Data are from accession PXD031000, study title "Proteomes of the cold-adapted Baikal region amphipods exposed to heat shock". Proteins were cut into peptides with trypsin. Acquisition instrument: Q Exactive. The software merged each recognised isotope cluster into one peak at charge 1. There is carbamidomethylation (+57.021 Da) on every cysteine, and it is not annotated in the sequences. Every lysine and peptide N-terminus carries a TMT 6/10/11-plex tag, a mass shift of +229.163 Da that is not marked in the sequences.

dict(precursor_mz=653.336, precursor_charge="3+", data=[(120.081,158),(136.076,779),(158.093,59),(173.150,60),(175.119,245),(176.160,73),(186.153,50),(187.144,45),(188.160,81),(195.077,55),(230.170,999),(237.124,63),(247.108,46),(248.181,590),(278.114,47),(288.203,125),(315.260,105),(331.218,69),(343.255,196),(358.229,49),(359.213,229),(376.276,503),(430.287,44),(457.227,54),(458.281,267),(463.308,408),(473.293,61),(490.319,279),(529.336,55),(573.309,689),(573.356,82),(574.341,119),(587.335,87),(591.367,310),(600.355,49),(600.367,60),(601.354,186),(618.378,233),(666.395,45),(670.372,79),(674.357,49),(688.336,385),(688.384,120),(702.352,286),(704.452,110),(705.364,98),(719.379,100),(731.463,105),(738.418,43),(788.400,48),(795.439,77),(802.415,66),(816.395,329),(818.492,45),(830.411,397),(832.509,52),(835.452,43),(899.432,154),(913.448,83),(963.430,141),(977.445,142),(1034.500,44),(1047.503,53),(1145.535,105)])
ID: EVDEQM[Oxidation]YNIQSK
Certainty: 0.99
Could also be: none
PTMs: oxidation on M6; Theoretical neutral mass: 1956.9868 Da; Explained intensity: 53%; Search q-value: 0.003
What each peak is: {"immonium Y": 136.076, "tag ion": 230.170, "int(YN)": 278.114, "a1": 331.218, "b1": 359.213, "y1": 376.276, "a2": 430.287, "b2": 458.281, "y2": 463.308, "b3": 573.309, "y3-H2O": 573.356, "y3-NH3": 574.341, "y3": 591.367, "a4": 674.357, "b4": 702.352, "y4": 704.452, "a5": 802.415, "y5": 818.492, "b5": 830.411, "b6-CH4SO": 913.448, "b6": 977.445}
Looks chimeric with: EVDDQM[Oxidation]YTIQNK (3+), giving y2 490.319, y3 618.378, b4 688.336, y4 731.463, b5 816.395, y5 832.509, b6 963.430